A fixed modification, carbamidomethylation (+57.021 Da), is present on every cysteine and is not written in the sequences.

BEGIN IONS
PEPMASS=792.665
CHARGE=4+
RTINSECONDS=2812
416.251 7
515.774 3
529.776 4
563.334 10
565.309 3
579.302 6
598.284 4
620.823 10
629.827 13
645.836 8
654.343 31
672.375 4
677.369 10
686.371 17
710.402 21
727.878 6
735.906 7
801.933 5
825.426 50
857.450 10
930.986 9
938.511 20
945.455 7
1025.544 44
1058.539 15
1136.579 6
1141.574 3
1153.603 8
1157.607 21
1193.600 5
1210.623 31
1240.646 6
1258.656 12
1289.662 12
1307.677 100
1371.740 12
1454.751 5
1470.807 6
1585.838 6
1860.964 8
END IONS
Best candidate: TDKIKDEDIVTLVDQFPGQSIDFFGALR - 0.99
Chemical formula: C143H223N35O46
Monoisotopic mass: 3166.6186 Da
Share of listed intensity explained: 95%
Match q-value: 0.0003
Residues the ladder does not order: T1-D8, F24-R28
Annotated peaks:
1307.677 y12
825.426 y7
1025.544 y9
1210.623 y11
654.343 y12 2+
710.402 y6
1157.607 b10
938.511 y8
686.371 b12 2+
1058.539 b9
629.827 b11 2+
1289.662 y12-H2O
1371.740 b12
1258.656 b11
677.369 b12-H2O 2+
857.450 b15 2+
620.823 b11-H2O 2+
563.334 y5
930.986 b16 2+
645.836 y12-NH3 2+
1860.964 b16
1153.603 y10
735.906 b13 2+
945.455 b8
1240.646 b11-H2O
1585.838 b14
1470.807 b13
727.878 y13 2+
579.302 b10 2+
1136.579 y10-NH3
1193.600 y11-NH3
1454.751 y13
598.284 int PGQSID
529.776 b9 2+

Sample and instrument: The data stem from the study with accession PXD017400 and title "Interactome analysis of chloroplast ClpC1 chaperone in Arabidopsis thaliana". Taxon: Arabidopsis thaliana. Sample conditions: material: rosette leaf, StrepTactin affinity eluate. The enzyme used for digestion was trypsin. Acquisition was done on Q Exactive.